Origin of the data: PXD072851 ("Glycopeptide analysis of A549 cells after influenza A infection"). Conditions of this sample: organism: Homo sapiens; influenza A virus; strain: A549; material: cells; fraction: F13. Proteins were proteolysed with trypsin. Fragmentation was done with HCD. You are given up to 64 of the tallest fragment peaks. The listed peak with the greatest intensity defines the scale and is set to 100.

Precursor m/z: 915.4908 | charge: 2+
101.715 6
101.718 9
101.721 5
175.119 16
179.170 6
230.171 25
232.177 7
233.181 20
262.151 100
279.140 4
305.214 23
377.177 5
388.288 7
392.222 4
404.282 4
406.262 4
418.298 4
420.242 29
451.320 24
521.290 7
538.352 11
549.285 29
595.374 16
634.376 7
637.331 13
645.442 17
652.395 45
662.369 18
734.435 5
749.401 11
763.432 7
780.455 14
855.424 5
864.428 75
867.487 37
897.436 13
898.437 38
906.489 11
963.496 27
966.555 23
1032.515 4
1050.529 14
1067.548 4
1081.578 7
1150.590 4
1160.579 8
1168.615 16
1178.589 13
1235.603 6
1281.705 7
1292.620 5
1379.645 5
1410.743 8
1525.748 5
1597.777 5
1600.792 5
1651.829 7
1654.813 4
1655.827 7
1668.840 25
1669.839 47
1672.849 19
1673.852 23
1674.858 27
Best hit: (+304.21)-DELSDVSQGGSK(+304.21) 0.99
Formula: C64[13C]14H130N16[15N]4O29
Mass error: +0.4 ppm
Intensity explained: 50%
Cleavages seen: 11 of 11
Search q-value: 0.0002
Species: Homo sapiens
Stretches of unproven order: none
Fragment ions: 451.32 (y1); 538.35 (y2); 595.37 (y3); 652.40 (y4); 780.46 (y5); 867.49 (y6); 966.56 (y7); 1081.58 (y8); 1168.62 (y9); 1281.71 (y10); 1410.74 (y11); 420.24 (b1); 549.29 (b2); 662.37 (b3); 749.40 (b4); 864.43 (b5); 963.50 (b6); 1050.53 (b7); 1178.59 (b8); 1235.60 (b9); 1292.62 (b10); 763.43 (y5-NH3); 1032.52 (b7-H2O); 1160.58 (b8-H2O); 521.29 (a2); 634.38 (a3); 1150.59 (a8); 906.49 (prec-H2O 2+); 305.21 (intact tag)